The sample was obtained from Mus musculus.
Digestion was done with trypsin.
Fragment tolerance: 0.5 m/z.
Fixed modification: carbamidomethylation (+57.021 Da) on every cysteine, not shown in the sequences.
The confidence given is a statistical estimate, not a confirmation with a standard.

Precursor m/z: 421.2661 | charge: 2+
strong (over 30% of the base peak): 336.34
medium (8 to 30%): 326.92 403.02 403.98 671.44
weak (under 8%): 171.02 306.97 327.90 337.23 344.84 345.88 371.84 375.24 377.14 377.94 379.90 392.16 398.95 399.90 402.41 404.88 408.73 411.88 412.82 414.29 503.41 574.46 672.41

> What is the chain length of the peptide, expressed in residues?
8 residues long.

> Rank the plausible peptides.
VAPAKVTR
ID confidence: 0.99
Other contenders: n/a

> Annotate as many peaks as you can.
[(375.24, "y3"), (671.44, "y6"), (336.34, "y6++"), (371.84, "y7++"), (672.41, "y6 M+1")]

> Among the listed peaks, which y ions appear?
y3, y6 and y7.